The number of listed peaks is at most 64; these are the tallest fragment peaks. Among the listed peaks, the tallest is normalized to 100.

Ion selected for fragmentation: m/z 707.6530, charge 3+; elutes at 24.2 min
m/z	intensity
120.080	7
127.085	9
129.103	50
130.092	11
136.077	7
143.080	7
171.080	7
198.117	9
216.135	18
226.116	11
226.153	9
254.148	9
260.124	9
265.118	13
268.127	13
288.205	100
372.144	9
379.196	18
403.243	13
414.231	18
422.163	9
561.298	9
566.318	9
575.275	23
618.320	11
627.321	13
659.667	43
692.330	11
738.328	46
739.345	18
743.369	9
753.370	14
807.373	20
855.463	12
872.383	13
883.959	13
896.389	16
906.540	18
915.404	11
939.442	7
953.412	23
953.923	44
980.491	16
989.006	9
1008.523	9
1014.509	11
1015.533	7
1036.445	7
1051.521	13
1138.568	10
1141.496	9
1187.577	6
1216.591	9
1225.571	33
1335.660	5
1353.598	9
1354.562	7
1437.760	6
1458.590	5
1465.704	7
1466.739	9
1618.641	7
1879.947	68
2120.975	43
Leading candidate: SKYEEMQSSANKYGDDLR 99%
Elemental formula: C88H137N25O34S
Monoisotopic mass: 2119.9480 Da
Bond coverage: 10 of 17
Residues the ladder does not order: S1-K2, E5-Q7, N11-K12, G14-D16, L17-R18
Marked peaks:
120.080	7	unassigned
127.085	9	unassigned
129.103	50	unassigned
130.092	11	unassigned
136.077	7	immonium Y
143.080	7	unassigned
171.080	7	unassigned
198.117	9	unassigned
216.135	18	b2
226.116	11	unassigned
226.153	9	unassigned
254.148	9	unassigned
260.124	9	unassigned
265.118	13	unassigned
268.127	13	unassigned
288.205	100	y2
372.144	9	unassigned
379.196	18	b3
403.243	13	unassigned
414.231	18	unassigned
422.163	9	unassigned
561.298	9	unassigned
566.318	9	unassigned
575.275	23	y5
618.320	11	unassigned
627.321	13	unassigned
659.667	43	unassigned
692.330	11	unassigned
738.328	46	y6
739.345	18	unassigned
743.369	9	unassigned
753.370	14	unassigned
807.373	20	y14^2
855.463	12	unassigned
872.383	13	unassigned
883.959	13	unassigned
896.389	16	b7
906.540	18	unassigned
915.404	11	unassigned
939.442	7	unassigned
953.412	23	y16^2
953.923	44	unassigned
980.491	16	y8
989.006	9	unassigned
1008.523	9	unassigned
1014.509	11	unassigned
1015.533	7	unassigned
1036.445	7	unassigned
1051.521	13	y9
1138.568	10	y10
1141.496	9	b10
1187.577	6	unassigned
1216.591	9	unassigned
1225.571	33	y11
1335.660	5	unassigned
1353.598	9	unassigned
1354.562	7	unassigned
1437.760	6	unassigned
1458.590	5	unassigned
1465.704	7	unassigned
1466.739	9	unassigned
1618.641	7	unassigned
1879.947	68	unassigned
2120.975	43	precursor

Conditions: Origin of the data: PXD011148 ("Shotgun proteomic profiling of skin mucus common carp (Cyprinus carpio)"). The sample analysed here came from Cyprinus carpio. Conditions of this sample: material: skin mucus; treatment: non-exposed control; group: non-exposed control. The proteins underwent trypsin digestion. Analysis was carried out on TripleTOF 5600.